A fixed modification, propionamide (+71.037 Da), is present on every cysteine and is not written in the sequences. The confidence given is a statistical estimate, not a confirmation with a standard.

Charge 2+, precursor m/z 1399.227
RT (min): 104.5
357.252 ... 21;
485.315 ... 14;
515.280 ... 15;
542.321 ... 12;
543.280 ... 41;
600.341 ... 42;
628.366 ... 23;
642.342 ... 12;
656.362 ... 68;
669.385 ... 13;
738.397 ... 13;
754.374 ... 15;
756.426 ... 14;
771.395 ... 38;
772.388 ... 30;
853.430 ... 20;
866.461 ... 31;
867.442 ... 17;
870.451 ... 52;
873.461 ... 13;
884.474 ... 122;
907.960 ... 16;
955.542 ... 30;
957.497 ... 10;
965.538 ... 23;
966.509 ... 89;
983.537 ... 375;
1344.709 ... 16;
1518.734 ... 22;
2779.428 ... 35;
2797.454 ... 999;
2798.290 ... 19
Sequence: NLSDLIDLVPSLCEDLLSSVDQPLK
ID confidence: 0.90
PTMs: only the fixed ones; Matched intensity: 89%; Backbone bonds with an ion: 9 of 24; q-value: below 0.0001; Source protein: F-actin-capping protein subunit beta (CAPZB, P47756); Residues: 24-48; Organism: Homo sapiens; Residues whose order the peaks leave open: N1-L5, P10-L17, S18-V20, P23-K25
Fragment assignments:
357.252 → y3
485.315 → y4
600.341 → y5
873.461 → y8
907.960 → y16²⁺
957.497 → y17²⁺
543.280 → b5
656.362 → b6
771.395 → b7
884.474 → b8
983.537 → b9
754.374 → b7-NH3
866.461 → b8-H2O
867.442 → b8-NH3
965.538 → b9-H2O
966.509 → b9-NH3
515.280 → a5
628.366 → a6
955.542 → a9
2797.454 → p

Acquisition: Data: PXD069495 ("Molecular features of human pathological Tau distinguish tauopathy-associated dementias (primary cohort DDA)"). The analysed material came from Homo sapiens. Sample details: material: cerebral cortex; clinical group: chronic traumatic encephalopathy; extract: sarkosyl-insoluble fraction. The digest was prepared with trypsin. For these measurements the instrument was timsTOF Pro.